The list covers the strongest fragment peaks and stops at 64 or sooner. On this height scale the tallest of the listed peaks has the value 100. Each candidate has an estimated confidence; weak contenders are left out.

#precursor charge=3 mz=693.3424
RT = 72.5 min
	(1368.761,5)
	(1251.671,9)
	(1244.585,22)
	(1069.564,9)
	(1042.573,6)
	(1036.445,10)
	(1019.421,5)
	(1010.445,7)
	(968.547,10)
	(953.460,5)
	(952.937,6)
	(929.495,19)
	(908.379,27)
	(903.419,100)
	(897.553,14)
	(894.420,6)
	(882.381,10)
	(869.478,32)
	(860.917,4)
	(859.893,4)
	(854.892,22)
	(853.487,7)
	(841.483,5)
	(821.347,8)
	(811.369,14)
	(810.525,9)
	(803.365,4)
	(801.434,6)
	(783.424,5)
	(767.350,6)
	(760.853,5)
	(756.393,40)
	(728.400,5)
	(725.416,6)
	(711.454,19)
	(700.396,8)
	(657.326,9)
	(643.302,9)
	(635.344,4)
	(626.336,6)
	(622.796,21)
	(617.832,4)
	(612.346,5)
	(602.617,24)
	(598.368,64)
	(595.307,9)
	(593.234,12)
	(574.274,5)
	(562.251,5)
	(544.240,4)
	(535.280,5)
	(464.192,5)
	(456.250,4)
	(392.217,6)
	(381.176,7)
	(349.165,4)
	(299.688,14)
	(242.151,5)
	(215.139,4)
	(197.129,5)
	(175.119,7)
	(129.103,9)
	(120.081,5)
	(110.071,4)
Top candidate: KLETDLTQLQSEVEDACR, probability 0.99
Modifications: none; Monoisotopic mass: 2076.9997 Da; Share of listed intensity explained: 16%; Protein's organism: Mus musculus; Measured neutral mass: 2077.005 Da
Ions assigned: 908.379 = y8, 929.495 = b8, 593.234 = y5, 1036.445 = y9, 821.347 = y7, 175.119 = y1, 1042.573 = b9, 801.434 = b7, 392.217 = b7-H2O 2+, 464.192 = y4, 783.424 = b7-H2O, 456.250 = b8-H2O 2+, 349.165 = y3

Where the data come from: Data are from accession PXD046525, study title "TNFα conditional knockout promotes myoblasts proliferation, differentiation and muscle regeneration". The sample was obtained from Mus musculus. Sample conditions: material: primary myoblasts; genotype: floxed control (Tnf flox); time: 2 days differentiation; extract: nuclear protein fraction. Protein cleavage by trypsin. Spectra from Orbitrap Exploris 480, fragmentation method HCD.